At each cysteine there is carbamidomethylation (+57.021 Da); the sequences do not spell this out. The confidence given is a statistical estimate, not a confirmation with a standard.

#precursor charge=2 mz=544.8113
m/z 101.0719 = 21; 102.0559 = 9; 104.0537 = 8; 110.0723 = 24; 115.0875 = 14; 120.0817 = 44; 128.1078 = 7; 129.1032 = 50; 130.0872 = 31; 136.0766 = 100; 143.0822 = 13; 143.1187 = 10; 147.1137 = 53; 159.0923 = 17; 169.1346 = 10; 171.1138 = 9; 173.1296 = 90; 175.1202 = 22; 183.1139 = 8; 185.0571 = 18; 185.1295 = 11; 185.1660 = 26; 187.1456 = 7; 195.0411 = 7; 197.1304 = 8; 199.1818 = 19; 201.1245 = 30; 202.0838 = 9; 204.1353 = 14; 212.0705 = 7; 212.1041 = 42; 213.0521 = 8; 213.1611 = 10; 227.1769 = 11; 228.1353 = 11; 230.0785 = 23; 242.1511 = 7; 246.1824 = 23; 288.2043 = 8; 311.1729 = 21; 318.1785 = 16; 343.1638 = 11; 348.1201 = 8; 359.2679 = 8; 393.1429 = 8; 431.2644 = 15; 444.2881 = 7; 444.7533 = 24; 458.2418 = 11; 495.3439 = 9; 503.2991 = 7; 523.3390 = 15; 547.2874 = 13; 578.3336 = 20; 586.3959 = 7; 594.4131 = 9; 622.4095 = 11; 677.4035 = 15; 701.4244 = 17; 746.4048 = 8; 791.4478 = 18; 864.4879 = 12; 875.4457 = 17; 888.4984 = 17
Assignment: TVPNVFINGK
Estimated probability: 0.99
Mods: none | Chemical formula: C50H81N13O14 | Theoretical neutral mass: 1087.6026 Da | Intensity explained: 41% | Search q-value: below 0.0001 | Organism: Candida albicans | Order taken from the database: T1-V2
Labelled peaks: 120.0817 F immonium, 129.1032 y1-H2O, 130.0872 y1-NH3, 147.1137 y1, 173.1296 a2, 183.1139 b2-H2O, 201.1245 b2, 204.1353 y2, 311.1729 int VPN, 318.1785 y3, 431.2644 y4, 444.7533 y8(2+), 458.2418 int PNVF, 578.3336 y5, 677.4035 y6, 791.4478 y7, 888.4984 y8

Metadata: The analysed material came from Candida albicans. The sample: material: isolated mitochondria; extract: FASP trypsin digest. Proteolysis: trypsin. Mass spectrometer LTQ Orbitrap Elite, fragmentation HCD.